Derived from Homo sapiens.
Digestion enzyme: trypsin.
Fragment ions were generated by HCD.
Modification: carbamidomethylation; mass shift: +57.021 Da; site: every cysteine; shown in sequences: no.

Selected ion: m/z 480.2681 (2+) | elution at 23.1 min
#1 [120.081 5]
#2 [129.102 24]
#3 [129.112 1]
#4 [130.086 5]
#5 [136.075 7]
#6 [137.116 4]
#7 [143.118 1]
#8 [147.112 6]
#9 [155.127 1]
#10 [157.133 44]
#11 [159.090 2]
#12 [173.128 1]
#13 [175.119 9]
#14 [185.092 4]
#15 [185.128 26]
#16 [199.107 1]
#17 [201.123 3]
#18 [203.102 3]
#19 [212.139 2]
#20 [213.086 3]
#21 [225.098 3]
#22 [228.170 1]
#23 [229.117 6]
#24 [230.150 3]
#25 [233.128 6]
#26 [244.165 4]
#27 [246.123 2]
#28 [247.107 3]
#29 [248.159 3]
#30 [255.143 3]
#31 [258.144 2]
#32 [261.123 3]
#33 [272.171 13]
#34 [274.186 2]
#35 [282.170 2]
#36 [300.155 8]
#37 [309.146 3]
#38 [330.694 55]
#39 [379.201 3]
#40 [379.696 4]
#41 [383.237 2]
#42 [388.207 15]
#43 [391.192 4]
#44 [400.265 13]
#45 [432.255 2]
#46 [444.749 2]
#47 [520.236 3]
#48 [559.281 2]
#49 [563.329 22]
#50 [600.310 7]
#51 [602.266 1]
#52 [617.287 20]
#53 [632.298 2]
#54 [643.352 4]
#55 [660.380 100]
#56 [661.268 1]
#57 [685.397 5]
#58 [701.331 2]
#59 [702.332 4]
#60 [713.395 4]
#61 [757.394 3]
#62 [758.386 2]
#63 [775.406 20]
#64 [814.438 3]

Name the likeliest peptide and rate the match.
  ALDPYKPR, probability 0.99

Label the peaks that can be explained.
129.11,immonium R
136.08,immonium Y
157.13,a2
175.12,y1
185.09,DP-CO internal
185.13,b2
201.12,LD-CO internal
213.09,DP internal
229.12,LD internal
233.13,PY-CO internal
255.14,y2-NH3
261.12,PY internal
272.17,y2
282.17,y4++
300.16,b3
330.69,y5++
379.20,b4-H2O
379.70,y6-NH3++
383.24,y3-NH3
388.21,y6++
400.27,y3
444.75,y7++
563.33,y4
643.35,y5-NH3
660.38,y5
757.39,y6-H2O
758.39,y6-NH3
775.41,y6